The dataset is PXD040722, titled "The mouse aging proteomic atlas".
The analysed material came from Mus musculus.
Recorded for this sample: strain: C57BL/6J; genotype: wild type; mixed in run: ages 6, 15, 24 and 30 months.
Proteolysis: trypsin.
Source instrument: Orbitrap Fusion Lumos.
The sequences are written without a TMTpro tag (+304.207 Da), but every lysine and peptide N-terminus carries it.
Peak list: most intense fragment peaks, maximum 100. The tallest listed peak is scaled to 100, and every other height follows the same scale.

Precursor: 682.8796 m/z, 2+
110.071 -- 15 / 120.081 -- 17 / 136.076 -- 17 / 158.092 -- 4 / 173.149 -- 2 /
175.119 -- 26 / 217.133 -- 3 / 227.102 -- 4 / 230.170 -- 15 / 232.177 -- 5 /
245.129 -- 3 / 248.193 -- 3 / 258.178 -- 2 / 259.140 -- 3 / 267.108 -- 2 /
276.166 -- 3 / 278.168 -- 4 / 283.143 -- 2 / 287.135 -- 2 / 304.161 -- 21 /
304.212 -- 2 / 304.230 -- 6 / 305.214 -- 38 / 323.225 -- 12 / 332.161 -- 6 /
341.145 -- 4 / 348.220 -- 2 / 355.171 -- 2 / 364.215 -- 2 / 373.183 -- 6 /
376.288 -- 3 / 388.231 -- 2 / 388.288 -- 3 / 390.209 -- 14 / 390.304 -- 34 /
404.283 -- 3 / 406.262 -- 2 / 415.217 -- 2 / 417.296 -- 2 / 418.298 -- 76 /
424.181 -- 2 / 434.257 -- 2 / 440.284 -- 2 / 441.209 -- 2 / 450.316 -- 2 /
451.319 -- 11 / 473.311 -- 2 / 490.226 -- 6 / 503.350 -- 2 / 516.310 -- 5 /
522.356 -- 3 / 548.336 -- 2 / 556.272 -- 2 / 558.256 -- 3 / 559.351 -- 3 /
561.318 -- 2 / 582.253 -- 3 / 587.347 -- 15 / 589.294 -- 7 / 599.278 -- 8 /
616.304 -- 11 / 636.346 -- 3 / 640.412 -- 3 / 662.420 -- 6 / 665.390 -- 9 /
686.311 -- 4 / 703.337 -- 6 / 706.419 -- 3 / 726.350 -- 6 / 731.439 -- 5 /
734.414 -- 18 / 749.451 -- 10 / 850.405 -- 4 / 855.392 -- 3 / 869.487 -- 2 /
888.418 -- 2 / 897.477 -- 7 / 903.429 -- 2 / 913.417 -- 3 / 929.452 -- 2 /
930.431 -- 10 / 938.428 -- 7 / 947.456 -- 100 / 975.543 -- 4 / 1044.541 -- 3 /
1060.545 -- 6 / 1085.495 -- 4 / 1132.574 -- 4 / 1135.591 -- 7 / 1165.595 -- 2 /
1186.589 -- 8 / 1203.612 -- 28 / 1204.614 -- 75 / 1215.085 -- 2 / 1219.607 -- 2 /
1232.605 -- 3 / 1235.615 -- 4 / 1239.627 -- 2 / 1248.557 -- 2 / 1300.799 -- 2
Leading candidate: LPFSPENTR [firm]
Theoretical neutral mass: 1363.7421 Da
Precursor mass error: +1.9 ppm
From protein: Corticosteroid-binding globulin (Serpina6, Q06770)
Organism: Mus musculus
Precursor neutral mass: 1363.745 Da
Residues whose order the peaks leave open: P5-E6
Peak identities: {"175.12": "y1", "276.17": "y2", "390.21": "y3", "616.30": "y5", "703.34": "y6", "850.41": "y7", "947.46": "y8", "418.30": "b1", "662.42": "b3", "749.45": "b4", "975.54": "b6", "158.09": "y1-NH3", "259.14": "y2-NH3", "373.18": "y3-NH3", "599.28": "y5-NH3", "686.31": "y6-NH3", "929.45": "y8-H2O", "930.43": "y8-NH3", "731.44": "b4-H2O", "390.30": "a1", "217.13": "internal-PF-CO", "227.10": "internal-PE", "245.13": "internal-PF", "332.16": "internal-PFS", "341.15": "internal-PEN", "558.26": "internal-PFSPE", "120.08": "imm(F)", "305.21": "tag ion"}